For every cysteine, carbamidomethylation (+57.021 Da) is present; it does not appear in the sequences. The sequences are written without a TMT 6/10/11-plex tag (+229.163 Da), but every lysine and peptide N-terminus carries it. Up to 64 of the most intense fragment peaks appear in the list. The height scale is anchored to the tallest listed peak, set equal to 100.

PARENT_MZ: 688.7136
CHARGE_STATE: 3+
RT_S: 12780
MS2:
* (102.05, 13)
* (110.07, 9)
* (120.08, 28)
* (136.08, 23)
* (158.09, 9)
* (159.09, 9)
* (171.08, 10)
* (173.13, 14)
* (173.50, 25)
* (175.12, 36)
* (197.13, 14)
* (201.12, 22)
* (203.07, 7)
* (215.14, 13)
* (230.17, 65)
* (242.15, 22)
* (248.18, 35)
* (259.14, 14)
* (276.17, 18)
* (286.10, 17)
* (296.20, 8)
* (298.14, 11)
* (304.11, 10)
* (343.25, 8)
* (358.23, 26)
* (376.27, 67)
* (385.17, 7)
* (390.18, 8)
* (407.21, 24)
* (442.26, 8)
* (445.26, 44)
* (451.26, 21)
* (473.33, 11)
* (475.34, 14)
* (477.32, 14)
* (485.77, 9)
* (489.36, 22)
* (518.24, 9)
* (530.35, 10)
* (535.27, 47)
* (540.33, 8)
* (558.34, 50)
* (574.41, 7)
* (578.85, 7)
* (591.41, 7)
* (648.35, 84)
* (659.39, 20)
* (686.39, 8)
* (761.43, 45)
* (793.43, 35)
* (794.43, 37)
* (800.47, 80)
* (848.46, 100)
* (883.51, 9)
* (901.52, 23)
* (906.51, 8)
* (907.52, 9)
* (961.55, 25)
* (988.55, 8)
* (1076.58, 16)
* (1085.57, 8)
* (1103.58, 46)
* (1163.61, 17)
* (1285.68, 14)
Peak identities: y1 = 175.12; y2 = 276.17; y3 = 407.21; y4 = 535.27; y5 = 648.35; y6 = 761.43; y7 = 848.46; y8 = 961.55; y9 = 1076.58; y10 = 1163.61; b1 = 358.23; b2 = 445.26; b3 = 558.34; b5 = 800.47; b6 = 901.52; b7 = 988.55; b8 = 1103.58; y1-NH3 = 158.09; y2-NH3 = 259.14; y3-NH3 = 390.18; y4-NH3 = 518.24; b3-H2O = 540.33; b6-H2O = 883.51; b8-H2O = 1085.57; b10-H2O = 1285.68; a3 = 530.35; internal SL-CO = 173.13; internal LT-H2O = 197.13; internal SL = 201.12; internal SD = 203.07; internal LT = 215.14; internal LQ = 242.15; internal TSD-H2O = 286.10; internal TSD = 304.11; imm(E) = 102.05; whole tag = 230.17
Shortlist:
#1 QSLELTSDLSILQMTR: near certain
Modifications: only the fixed ones
Elemental formula: C85[13C]4H155N22[15N]O30S
Explained intensity: 67%
Bonds covered: 14 of 15
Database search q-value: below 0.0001
Order not fixed by the main ion series: E4-L5

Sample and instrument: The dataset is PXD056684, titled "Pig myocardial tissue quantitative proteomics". Biological source: Sus scrofa domesticus. Myocardial proteins were digested with trypsin on 30K filters and labelled with TMT10plex. Peptides were separated on a 50 cm C18 nano-column with a 300 min gradient and analysed on an Orbitrap Fusion by DDA with HCD fragmentation. The sample: strain: Large White; material: myocardial tissue. Proteins were proteolysed with trypsin. For these measurements the instrument was Orbitrap Fusion and fragmentation was done by HCD.